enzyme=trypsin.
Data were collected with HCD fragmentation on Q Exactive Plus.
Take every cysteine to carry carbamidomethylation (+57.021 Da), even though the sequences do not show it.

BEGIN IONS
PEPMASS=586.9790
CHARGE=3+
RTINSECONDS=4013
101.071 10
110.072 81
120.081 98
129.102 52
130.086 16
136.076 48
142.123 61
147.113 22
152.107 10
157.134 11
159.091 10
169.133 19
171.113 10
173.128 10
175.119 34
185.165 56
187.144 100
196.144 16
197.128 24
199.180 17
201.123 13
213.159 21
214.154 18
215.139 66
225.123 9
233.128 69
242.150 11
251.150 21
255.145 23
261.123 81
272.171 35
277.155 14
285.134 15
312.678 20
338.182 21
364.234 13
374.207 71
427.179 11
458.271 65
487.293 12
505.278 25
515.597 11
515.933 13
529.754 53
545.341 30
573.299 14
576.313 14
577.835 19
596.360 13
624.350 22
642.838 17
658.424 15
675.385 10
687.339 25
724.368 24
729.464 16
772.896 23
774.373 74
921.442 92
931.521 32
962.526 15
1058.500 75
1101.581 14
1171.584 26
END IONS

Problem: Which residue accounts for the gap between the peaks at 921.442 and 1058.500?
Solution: Delta = 137.058; match: histidine (H) (residue mass 137.059).

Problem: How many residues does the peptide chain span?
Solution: Residue count: 15.

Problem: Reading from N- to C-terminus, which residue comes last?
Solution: Arginine, written R.

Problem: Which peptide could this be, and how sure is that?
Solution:
1. ITPYLLHFSNDSVPR (high)

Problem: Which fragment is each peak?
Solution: 175.119 (y1) | 272.171 (y2) | 458.271 (y4) | 573.299 (y5) | 687.339 (y6) | 774.373 (y7) | 921.442 (y8) | 1058.500 (y9) | 529.754 (y9²⁺) | 1171.584 (y10) | 642.838 (y11²⁺) | 724.368 (y12²⁺) | 772.896 (y13²⁺) | 515.597 (y13³⁺) | 215.139 (b2) | 255.145 (y2-NH3) | 197.128 (b2-H2O) | 187.144 (a2) | 233.128 (int(PY-CO)) | 251.150 (int(LH)) | 261.123 (int(PY)) | 277.155 (int(YL)) | 285.134 (int(HF)) | 364.234 (int(LLH)) | 374.207 (int(PYL)) | 487.293 (int(PYLL)) | 624.350 (int(PYLLH)) | 110.072 (immonium H) | 120.081 (immonium F) | 136.076 (immonium Y) | 515.933 (y13³⁺+i)
Probable co-eluting peptide: QLSDAISIIGR [z=2] - 242.150 (b2) | 545.341 (y5) | 658.424 (y6) | 729.464 (y7) | 931.521 (y9)